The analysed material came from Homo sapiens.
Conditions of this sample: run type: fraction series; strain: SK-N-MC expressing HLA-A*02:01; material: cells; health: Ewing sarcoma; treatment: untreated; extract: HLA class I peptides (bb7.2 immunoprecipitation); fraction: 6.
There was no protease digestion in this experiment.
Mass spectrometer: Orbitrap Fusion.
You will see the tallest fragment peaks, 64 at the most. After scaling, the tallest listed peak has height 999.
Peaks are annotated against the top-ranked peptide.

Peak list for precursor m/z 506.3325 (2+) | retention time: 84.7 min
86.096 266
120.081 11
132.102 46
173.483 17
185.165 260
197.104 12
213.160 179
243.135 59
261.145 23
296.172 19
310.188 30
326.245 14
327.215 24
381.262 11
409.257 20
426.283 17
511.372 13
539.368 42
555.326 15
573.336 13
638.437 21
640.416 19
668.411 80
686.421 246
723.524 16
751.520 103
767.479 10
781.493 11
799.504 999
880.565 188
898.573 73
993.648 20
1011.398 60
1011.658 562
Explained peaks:
y1 +L: 132.102
y2 +E: 261.145
y6: 686.421
y7 +I: 799.504
y8 +V: 898.573
b2 +LV: 213.160
b3 +I: 326.245
b5 +GR: 539.368
b6 +V: 638.437
b7 +L: 751.520
b8 +E: 880.565
y2-H2O: 243.135
y6-H2O: 668.411
y7-H2O: 781.493
a2: 185.165
a5: 511.372
a7: 723.524
parent: 1011.658
int. IGR: 327.215
int. VIGR: 426.283
Imm-L/I: 86.096
Best match: LVIGRVLEL [99%]
Chemical formula: C47H86N12O12 | Theoretical neutral mass: 1010.6488 Da | Precursor mass error: +1.6 ppm | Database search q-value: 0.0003 | Taxon: Homo sapiens | Measured neutral mass: 1010.650 Da